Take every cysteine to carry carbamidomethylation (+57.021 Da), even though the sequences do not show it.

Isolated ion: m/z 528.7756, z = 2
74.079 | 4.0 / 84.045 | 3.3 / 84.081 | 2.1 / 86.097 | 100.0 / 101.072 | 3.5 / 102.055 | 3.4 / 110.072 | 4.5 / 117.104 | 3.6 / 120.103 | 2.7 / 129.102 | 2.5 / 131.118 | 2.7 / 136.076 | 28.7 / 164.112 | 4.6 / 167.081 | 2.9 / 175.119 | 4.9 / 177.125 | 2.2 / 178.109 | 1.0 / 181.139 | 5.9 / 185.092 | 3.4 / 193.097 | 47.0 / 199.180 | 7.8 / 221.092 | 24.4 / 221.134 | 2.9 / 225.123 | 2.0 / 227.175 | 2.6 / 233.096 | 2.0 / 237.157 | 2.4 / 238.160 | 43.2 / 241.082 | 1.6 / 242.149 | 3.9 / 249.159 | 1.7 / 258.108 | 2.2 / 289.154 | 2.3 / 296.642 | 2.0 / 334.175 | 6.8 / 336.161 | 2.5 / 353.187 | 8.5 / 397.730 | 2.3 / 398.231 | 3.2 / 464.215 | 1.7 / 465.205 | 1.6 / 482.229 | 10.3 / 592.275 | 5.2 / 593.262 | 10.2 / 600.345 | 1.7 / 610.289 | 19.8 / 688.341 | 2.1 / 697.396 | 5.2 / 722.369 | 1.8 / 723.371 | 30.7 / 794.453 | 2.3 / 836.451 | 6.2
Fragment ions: Imm-L/I (86.097), a_2 (193.097), y_2 (238.160), y_6 (723.371), Imm-Y (136.076), b_2 (221.092), y_5 (610.289), y_4 (482.229), y_5-17 (593.262), y_3 (353.187), int(IL-28) (199.180), b_3 (334.175), y_7 (836.451), y_1 (181.139), y_5-18 (592.275), y_1-17 (164.112), int(LQ) (242.149), Imm-Q (101.072), Imm-E (102.055), Imm-E-18 (84.045), y_2-17 (221.134), int(IL) (227.175), y_3-17 (336.161), int(QE) (258.108), y_5-18^2 (296.642), y_4-18 (464.215), y_4-17 (465.205)
Best match: GYILQEDGR[Label:13C(6)] (confident, 99%)
Mods: a heavy SILAC label on R9
Formula: C39[13C]6H71N13O16
Calculated mass: 1055.5343 Da
Cleavages seen: 7 of 8
Protein match: Fibrillin-1 (FBN1, P35555)
Order not fixed by the main ion series: G1-Y2

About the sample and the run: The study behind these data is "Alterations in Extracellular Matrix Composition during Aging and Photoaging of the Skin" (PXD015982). Taxon: Homo sapiens. Proteins were cut into peptides with trypsin. Instrument for these spectra: LTQ Orbitrap Velos.